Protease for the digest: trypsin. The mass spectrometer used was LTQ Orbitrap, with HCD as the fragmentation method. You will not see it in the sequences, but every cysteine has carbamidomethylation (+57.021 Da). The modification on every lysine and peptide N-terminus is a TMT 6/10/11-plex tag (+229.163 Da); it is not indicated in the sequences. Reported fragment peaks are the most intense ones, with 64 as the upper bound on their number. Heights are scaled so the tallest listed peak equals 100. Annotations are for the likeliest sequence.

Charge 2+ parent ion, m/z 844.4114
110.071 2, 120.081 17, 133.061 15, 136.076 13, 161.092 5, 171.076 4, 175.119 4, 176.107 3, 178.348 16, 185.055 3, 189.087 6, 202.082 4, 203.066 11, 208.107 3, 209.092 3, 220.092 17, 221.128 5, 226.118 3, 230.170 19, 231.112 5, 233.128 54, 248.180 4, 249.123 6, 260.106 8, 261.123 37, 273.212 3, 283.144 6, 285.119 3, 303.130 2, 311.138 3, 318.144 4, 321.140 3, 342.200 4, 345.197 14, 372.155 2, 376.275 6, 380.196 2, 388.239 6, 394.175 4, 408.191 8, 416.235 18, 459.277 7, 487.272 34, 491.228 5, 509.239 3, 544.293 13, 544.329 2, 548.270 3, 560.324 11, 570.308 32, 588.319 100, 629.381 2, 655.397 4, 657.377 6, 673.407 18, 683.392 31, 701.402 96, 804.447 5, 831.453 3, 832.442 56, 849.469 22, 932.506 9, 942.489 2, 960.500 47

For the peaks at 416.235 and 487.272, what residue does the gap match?
Between the peaks lies a gap of 71.037, matching alanine (A), for which the residue mass is 71.037.

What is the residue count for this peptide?
13 residues in total.

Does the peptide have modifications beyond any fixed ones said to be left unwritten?
The answer is no.

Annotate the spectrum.
y1 +N (133.06); y2 +S (220.09); y3 +T (321.14); b1 +D (345.20); b2 +A (416.24); b3 +A (487.27); b4 +T (588.32); b5 +I (701.40); b6 +M (832.44); b7 +Q (960.50); y2-H2O (202.08); y2-NH3 (203.07); y3-H2O (303.13); b4-H2O (570.31); b5-H2O (683.39); b7-H2O (942.49); a2 (388.24); a3 (459.28); a4 (560.32); a5 (673.41); a6 (804.45); a7 (932.51); TS-CO internal (161.09); TS-H2O internal (171.08); TS internal (189.09); FT-CO internal (221.13); QP internal (226.12); FT-H2O internal (231.11); PY-CO internal (233.13); FT internal (249.12); MQ internal (260.11); PY internal (261.12); YF-CO internal (283.14); YF internal (311.14); PYF internal (408.19); PYFT internal (509.24); imm(F) (120.08); imm(Y) (136.08); whole tag (230.17)

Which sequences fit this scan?
DAATIMQPYFTSN
Probability correct: 99%

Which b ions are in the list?
b1, b2, b3, b4, b5, b6 and b7.